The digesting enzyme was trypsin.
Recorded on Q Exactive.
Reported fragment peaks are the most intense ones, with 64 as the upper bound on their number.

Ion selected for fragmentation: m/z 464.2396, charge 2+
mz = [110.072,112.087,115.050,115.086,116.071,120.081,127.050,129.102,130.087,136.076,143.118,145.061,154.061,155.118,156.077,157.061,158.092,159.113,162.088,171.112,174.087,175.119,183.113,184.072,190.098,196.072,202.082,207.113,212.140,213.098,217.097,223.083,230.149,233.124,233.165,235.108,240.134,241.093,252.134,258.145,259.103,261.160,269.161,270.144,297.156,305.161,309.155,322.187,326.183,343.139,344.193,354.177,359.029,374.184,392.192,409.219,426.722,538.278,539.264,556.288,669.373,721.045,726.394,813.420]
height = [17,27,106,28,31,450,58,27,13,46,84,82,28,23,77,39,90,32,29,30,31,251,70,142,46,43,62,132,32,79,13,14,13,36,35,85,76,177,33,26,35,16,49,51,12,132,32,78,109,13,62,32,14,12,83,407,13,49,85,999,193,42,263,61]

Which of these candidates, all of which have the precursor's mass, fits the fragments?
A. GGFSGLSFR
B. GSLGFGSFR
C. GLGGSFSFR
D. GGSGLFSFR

D fits best. The matched b and y ions number 5 for A, 5 for B, 5 for C and 10 for D.

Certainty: near certain
Peak annotations: 175.119 = y(1) | 322.187 = y(2) | 409.219 = y(3) | 556.288 = y(4) | 669.373 = y(5) | 726.394 = y(6) | 813.420 = y(7) | 115.050 = b(2) | 202.082 = b(3) | 259.103 = b(4) | 158.092 = y(1)-NH3 | 305.161 = y(2)-NH3 | 392.192 = y(3)-NH3 | 538.278 = y(4)-H2O | 539.264 = y(4)-NH3 | 326.183 = y(5)-H2O^2 | 426.722 = y(8)-H2O^2 | 184.072 = b(3)-H2O | 241.093 = b(4)-H2O | 354.177 = b(5)-H2O | 174.087 = a(3) | 127.050 = internal-GS-H2O | 143.118 = internal-GL-CO | 145.061 = internal-GS | 171.112 = internal-GL | 207.113 = internal-FS-CO | 217.097 = internal-FS-H2O | 233.165 = internal-LF-CO | 235.108 = internal-FS | 240.134 = internal-SGL-H2O | 258.145 = internal-SGL | 261.160 = internal-LF | 112.087 = Imm-R-NH3 | 120.081 = Imm-F